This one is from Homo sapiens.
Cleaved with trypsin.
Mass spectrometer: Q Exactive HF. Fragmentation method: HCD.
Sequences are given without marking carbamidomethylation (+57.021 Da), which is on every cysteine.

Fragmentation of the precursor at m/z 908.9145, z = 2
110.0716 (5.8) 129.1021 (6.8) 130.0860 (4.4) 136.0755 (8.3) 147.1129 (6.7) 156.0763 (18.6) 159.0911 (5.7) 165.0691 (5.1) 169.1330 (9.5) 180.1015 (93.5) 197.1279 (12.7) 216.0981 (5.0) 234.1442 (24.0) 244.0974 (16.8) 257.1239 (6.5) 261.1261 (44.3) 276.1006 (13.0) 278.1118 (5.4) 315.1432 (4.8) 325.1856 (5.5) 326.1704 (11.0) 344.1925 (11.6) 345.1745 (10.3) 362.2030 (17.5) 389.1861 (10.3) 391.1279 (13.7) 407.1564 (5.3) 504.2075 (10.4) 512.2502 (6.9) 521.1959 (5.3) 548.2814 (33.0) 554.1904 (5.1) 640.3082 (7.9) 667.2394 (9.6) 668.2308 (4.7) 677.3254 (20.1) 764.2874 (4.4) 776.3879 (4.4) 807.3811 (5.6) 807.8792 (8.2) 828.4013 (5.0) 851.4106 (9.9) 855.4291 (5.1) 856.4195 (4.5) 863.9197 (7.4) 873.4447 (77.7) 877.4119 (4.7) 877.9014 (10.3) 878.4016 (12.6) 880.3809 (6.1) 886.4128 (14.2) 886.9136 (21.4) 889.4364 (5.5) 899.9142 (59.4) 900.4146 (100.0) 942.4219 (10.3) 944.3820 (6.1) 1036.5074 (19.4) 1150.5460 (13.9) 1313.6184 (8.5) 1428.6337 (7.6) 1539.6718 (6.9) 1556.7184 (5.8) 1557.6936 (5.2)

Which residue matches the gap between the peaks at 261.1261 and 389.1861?
Here the gap is 128.0600, a match for glutamine (Q) with its residue mass of 128.0586.

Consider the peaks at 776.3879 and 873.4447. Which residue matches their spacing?
It works out to 97.0568, which fits proline (P) (residue mass 97.0528).

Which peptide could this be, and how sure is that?
IM[Oxidation]QDYNYPVEWQSK 99%

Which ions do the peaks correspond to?
129.1021 -> y1-H2O | 130.0860 -> y1-NH3 | 136.0755 -> Y immonium | 147.1129 -> y1 | 159.0911 -> W immonium | 197.1279 -> b2-CH4SO | 216.0981 -> int(QS) | 234.1442 -> y2 | 261.1261 -> b2 | 276.1006 -> int(M[Oxidation]Q) | 278.1118 -> int(YN) | 315.1432 -> int(WQ) | 325.1856 -> b3-CH4SO | 326.1704 -> int(PVE) | 344.1925 -> y3-H2O | 345.1745 -> y3-NH3 | 362.2030 -> y3 | 389.1861 -> b3 | 391.1279 -> int(M[Oxidation]QD) | 407.1564 -> int(QDY) | 504.2075 -> b4 | 512.2502 -> int(PVEW) | 521.1959 -> int(QDYN) | 548.2814 -> y4 | 554.1904 -> int(M[Oxidation]QDY) | 640.3082 -> int(PVEWQ) | 677.3254 -> y5 | 764.2874 -> b6-NH3 | 776.3879 -> y6 | 855.4291 -> y7-H2O | 856.4195 -> y7-NH3 | 873.4447 -> y7 | 880.3809 -> b7-CH4SO | 899.9142 -> precursor-H2O²⁺ | 900.4146 -> precursor-H2O²⁺ 13C | 944.3820 -> b7 | 1036.5074 -> y8 | 1150.5460 -> y9 | 1313.6184 -> y10 | 1428.6337 -> y11 | 1539.6718 -> y12-NH3 | 1556.7184 -> y12

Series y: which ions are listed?
y1, y2, y3, y4, y5, y6, y7, y8, y9, y10, y11 and y12.